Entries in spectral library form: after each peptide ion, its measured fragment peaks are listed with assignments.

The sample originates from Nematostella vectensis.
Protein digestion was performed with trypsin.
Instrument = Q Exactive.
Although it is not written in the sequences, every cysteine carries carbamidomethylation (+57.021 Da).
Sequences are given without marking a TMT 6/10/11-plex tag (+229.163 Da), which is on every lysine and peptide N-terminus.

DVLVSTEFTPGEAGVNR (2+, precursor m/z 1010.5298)
101.071 4
112.087 9 imm(R-NH3)
116.070 5
120.080 13 imm(F)
136.075 4
138.054 4
140.047 32
150.053 5
157.107 3 y1-H2O
158.092 7 y1-NH3
164.046 4
168.065 8
169.133 4
175.118 54 y1
176.159 13
182.057 4
186.075 3
188.159 12
204.086 3
230.169 53 intact tag
247.195 3
255.108 3
266.078 6
272.134 11 y2-NH3
273.211 16
284.088 4
284.123 7 int(PGE)
289.094 5
289.161 4 y2
307.104 12
317.201 8 a1
325.115 6
325.186 6
345.196 100 b1
355.160 5 int(PGEA)
355.193 6
369.209 6
376.275 4
416.269 25 a2
443.279 3
444.264 66 b2
464.269 6
480.263 3
483.254 3
492.264 10
499.261 3 y5-NH3
511.248 4 int(PGEAGV)
516.287 24 y5
529.353 12 a3
557.347 71 b3
581.311 6
592.326 4
609.306 20
620.322 15
628.422 7 a4
656.415 39 b4
691.356 8
722.390 13
743.447 13 b5
782.377 9 y8-NH3
792.404 3
799.402 22 y8
820.399 18
826.485 6 b6-H2O
844.495 4 b6
900.451 8 y9
934.466 7
955.523 3 b7-H2O
967.472 10
972.424 3
973.538 14 b7
989.019 13
993.017 4
1001.516 3 parent-H2O 2+
1002.459 5
1047.517 12 y10
1052.480 6
1086.588 16
1120.612 6 b8
1164.585 3
1176.558 7 y11
1199.537 3
1202.603 3
1203.632 4 b9-H2O
1221.653 11 b9
1277.604 7 y12
1298.667 7
1320.602 4
1329.587 5
1347.613 3 y13-NH3
1364.639 23 y13
1400.631 5
1463.705 14 y14
1576.795 10 y15
1577.794 21
1676.835 11
1791.846 6
1845.856 5
1862.877 17
2003.026 12
Posterior probability: 99%

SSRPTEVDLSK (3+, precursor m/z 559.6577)
100.102 2
102.055 10 imm(E)
110.071 9
112.087 3 imm(R-NH3)
115.086 3
116.070 2
136.075 2
155.117 2
158.092 3
158.135 3
171.112 4
175.118 14
176.159 7
181.096 4
188.159 5
199.107 2
201.122 6
215.102 2
218.149 3
219.146 8
230.169 41 intact tag
232.139 5
248.180 2
305.181 3
306.177 7
310.138 2 int(PTE-H2O)
317.200 3 b1
328.148 2 int(PTE)
343.253 2
365.723 1
376.274 16 y1
403.205 3
404.233 3 b2
419.261 3
421.259 3
422.227 2
435.728 2 b6-NH3 2+
463.306 30 y2
487.341 2
518.311 6
532.338 2 a3
542.244 2 int(PTEVD)
550.783 2
575.387 1
576.389 36 y3
640.359 2 b4-NH3
691.416 22 y4
713.411 5
716.468 2
723.395 4
741.406 9 b5-NH3
750.911 3
759.416 2
759.916 34
790.483 10 y5
842.455 1
852.437 7
859.480 12 a6
870.447 10 b6-NH3
887.476 19 b6
915.551 2
919.526 3 y6
943.441 2
944.441 5
958.547 4 a7
960.521 4
961.504 3
986.541 4 b7
1003.567 5
1029.584 8
1057.537 2
1083.560 2 b8-H2O
1084.543 5 b8-NH3
1101.570 74 b8
1117.625 6 y8
1117.645 53
1189.640 3
1214.652 6 b9
1258.659 3
1276.674 6
1283.668 2 b10-H2O
1290.659 2
1301.685 5 b10
1319.694 11
1344.678 2
1360.702 4
1360.759 2 y10
1362.694 9
1389.757 2
1445.782 3
1447.789 10
1475.798 4
1489.809 3
1501.806 15
1519.824 100
1547.820 2
1627.905 17
1632.925 9
1646.941 3
1658.942 11
Posterior probability: 99%

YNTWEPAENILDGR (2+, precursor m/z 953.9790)
101.071 8
102.055 7 imm(E)
110.071 22
112.087 6 imm(R-NH3)
120.081 10
122.036 5
133.043 12
136.075 24 imm(Y)
138.054 8
140.047 66
150.054 4
155.070 6
155.081 14
158.092 8 y1-NH3
158.136 5
164.046 10
168.065 16
172.107 6
175.118 37 y1
176.159 9
182.057 8
183.149 5
185.038 4
187.089 20
188.159 11
188.500 5
198.086 5
204.086 8
213.086 5
215.084 11
224.102 10
226.117 5
230.169 93 intact tag
232.139 100 y2
242.113 11
248.179 8
266.078 12
284.088 11
288.202 5
289.094 11
298.138 9 int(EPA)
307.104 23
315.257 5
325.113 12
345.195 7
347.165 4 y3
355.193 8
359.211 5
365.237 11 a1
369.208 10
376.274 23
377.180 10
387.131 5
387.164 7
393.232 20 b1
405.176 9
412.182 9 int(PAEN)
428.285 24
430.280 9
487.165 5
490.266 7
507.276 15 b2
518.258 6
580.326 11 a3
608.194 5
608.321 16 b3
610.228 6
677.335 32
687.375 6 y6
693.383 7
716.341 4
766.403 7 a4
791.294 5
794.395 12 b4
812.414 4
862.968 5
889.417 40
895.443 12 a5
923.442 50 b5
984.508 40 y9
1002.490 12 b6-H2O
1036.858 4
1078.087 5
1091.529 4 b7
1113.552 7 y10
1115.580 8
1220.565 9 b8
1279.645 7
1299.617 7 y11
1334.601 6 b9
1400.665 9 y12
1410.667 4
1514.706 14 y13
1520.731 6
1675.789 11 b12
1677.768 7
1731.776 7
1748.807 12
1749.819 29
1888.928 12
Posterior probability: 99%

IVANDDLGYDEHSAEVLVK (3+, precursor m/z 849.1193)
102.055 4 imm(E)
110.071 100 imm(H)
120.081 5
136.075 26 imm(Y)
140.046 5
158.134 3
159.091 11
175.118 11
176.159 8
179.092 2
188.159 4
193.096 4 int(GY-CO)
197.103 2 int(HS-CO)
201.122 2 int(DL-CO)
207.087 2 int(HS-H2O)
213.086 3
221.091 3 int(GY)
221.102 6
225.097 9 int(HS)
229.118 3 int(DL)
230.169 52 intact tag
239.113 3 int(EH-CO)
245.076 4 int(DE)
249.097 6 int(EH-H2O)
267.108 13 int(EH)
272.170 5
279.096 3 int(YD)
288.117 3 int(SAE)
300.154 2 int(AEV)
315.258 14 a1
316.217 3
336.116 2 int(GYD)
336.130 3 int(EHS-H2O)
343.253 26 b1
344.212 9
354.139 5 int(EHS)
376.274 56 y1
382.134 3 int(DEH)
387.186 3 int(SAEV)
407.166 3
414.326 2 a2
415.285 3
425.176 5 int(EHSA)
442.321 19 b2
443.280 3
475.342 37 y2
513.358 13 b3
523.340 2
524.242 2
536.317 15
554.217 2
588.426 43 y3
620.395 9
627.400 5 b4
687.349 13
687.493 26 y4
717.447 14
742.427 15 b5
787.428 3
798.524 3 y5-H2O
816.535 21 y5
857.453 51 b6
887.572 25 y6
941.915 2
949.478 7
956.592 4 y7-H2O
970.539 13 b7
974.604 36 y7
1010.529 5 b8-NH3
1027.559 21 b8
1093.651 6 y8-H2O
1111.663 11 y8
1126.554 3
1161.558 4
1162.538 6
1190.619 6 b9
1305.646 23 b10
1354.667 3
1389.752 17
1406.696 3 a11
1434.688 22 b11
1525.747 3
1539.748 3
1540.745 12
1543.750 7
1571.726 11
1630.784 5 a13
1640.769 11 b13-H2O
1658.779 15 b13
1670.880 3 y13-H2O
1679.859 4
1683.806 2
1711.798 5 b14-H2O
1729.824 3 b14
1830.866 2 a15
1840.845 2 b15-H2O
1858.856 12 b15
1957.931 4 b16
2071.003 2 b17
2527.338 5
Posterior probability: 99%

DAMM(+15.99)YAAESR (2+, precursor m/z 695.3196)
102.055 1 imm(E)
112.087 3 imm(R-NH3)
115.086 1
116.070 1
136.075 6 imm(Y)
140.047 3
158.092 5 y1-NH3
175.118 11 y1
176.159 2
188.159 1
201.086 1
230.169 8 intact tag
245.123 7 y2-NH3
248.180 1
262.150 26 y2
273.211 3
276.165 3
317.201 3 a1
345.196 10 b1
347.657 2
356.155 1
388.238 3 a2
397.190 2
416.233 6 b2
432.708 2
458.234 2
460.213 2
462.229 1 y4
517.247 1
519.278 2 a3
533.266 1 y5
547.273 7 b3
630.309 7 b4-CH4SO
642.299 1
665.342 1
679.301 1 y6-NH3
686.313 1 parent-H2O 2+
687.806 4
739.361 6
765.378 1
779.365 3 y7-CH4SO
793.372 6 b5-CH4SO
857.369 1 b5
864.409 8 b6-CH4SO
910.404 3 b6-H2O
928.407 1 b6
935.445 5 b7-CH4SO
981.441 10 b7-H2O
1036.494 1
1050.509 1
1064.488 7 b8-CH4SO
1096.468 3
1150.483 2
1151.513 1 b9-CH4SO
1167.505 7
1168.502 20
1232.500 1
1237.595 5
1251.612 9
1307.619 4
1325.630 100
Posterior probability: 98%

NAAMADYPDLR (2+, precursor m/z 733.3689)
104.053 2 imm(M)
110.071 5
112.087 2 imm(R-NH3)
115.086 2 int(AA-CO)
116.070 2
120.080 3
136.075 10 imm(Y)
140.047 5
143.081 2 int(AA)
156.113 5
158.092 6 y1-NH3
158.135 1
171.076 5
175.118 20 y1
176.159 6
188.159 4
201.122 1
213.086 6 int(PD)
228.170 1
230.169 28 intact tag
242.149 1
247.196 2
253.165 2
256.165 1
270.191 1 y2-H2O
271.175 6 y2-NH3
273.212 2
288.202 100 y2
316.217 5 a1
326.170 1 int(PDL)
344.212 16 b1
358.227 1
376.148 1 int(DYP)
376.275 6
386.203 1 y3-NH3
387.254 5 a2
399.184 1
403.228 1 y3
415.249 13 b2
432.228 1
435.059 3
446.244 1
458.292 4 a3
462.221 1
473.256 3
483.253 5 y4-NH3
486.285 14 b3
489.358 3
500.280 3 y4
517.264 1
545.312 2
547.303 2
589.330 2 a4
594.774 1
617.325 13 b4
618.401 1
627.356 1
644.318 6
663.343 27 y5
685.397 1
688.361 6 b5
701.419 5
705.387 1
724.404 1
731.403 2
786.356 3 b6-NH3
803.389 38 b6
814.385 5
848.414 2
876.376 1
899.473 1
918.397 1
938.456 3 a7
966.452 7 b7
980.444 2 y8
1051.480 2 y9
1122.515 3 y10
1128.492 1
1178.531 13 b9
1188.531 1
1236.552 1
1290.571 2
1307.595 8
1311.687 3
Posterior probability: 99%